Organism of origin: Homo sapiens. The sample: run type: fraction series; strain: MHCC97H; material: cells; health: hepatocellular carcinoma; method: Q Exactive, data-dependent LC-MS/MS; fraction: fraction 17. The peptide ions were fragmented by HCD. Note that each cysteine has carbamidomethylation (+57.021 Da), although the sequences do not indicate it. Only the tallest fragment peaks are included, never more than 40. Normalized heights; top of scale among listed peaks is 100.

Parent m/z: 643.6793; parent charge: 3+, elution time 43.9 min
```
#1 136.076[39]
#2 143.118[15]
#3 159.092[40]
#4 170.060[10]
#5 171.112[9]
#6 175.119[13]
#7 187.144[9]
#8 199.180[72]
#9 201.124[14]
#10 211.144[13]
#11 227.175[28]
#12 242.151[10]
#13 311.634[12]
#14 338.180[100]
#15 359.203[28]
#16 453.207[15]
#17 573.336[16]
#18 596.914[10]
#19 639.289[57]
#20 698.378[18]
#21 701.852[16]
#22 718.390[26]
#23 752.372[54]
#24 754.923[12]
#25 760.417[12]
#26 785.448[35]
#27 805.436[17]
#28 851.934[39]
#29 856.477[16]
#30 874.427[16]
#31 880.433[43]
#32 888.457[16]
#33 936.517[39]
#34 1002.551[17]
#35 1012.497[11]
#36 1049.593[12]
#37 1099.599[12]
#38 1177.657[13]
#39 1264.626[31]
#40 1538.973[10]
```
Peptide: ILTSLHN(deam)GVIQLWDYR
Confidence in the match: 99%
Molecular formula: C89H137N23O25
Theoretical neutral mass: 1928.0156 Da
Precursor error: +0.2 ppm
Backbone bonds with an ion: 9 of 15
From protein: Coatomer subunit alpha (COPA, P53621)
Protein positions: 24-39
Order not shown by the fragments: T3-H6, N7-V9
Peak labels: 136.076 = Imm-Y | 159.092 = Imm-W | 175.119 = y1 | 199.180 = a2 | 201.124 = internal SL | 227.175 = b2 | 242.151 = internal IQ | 311.634 = y4-NH3(2+) | 338.180 = y2 | 453.207 = y3 | 639.289 = y4 | 752.372 = y5 | 851.934 = y14(2+) | 880.433 = y6 | 936.517 = b9 | 1049.593 = b10 | 1177.657 = b11 | 1264.626 = y10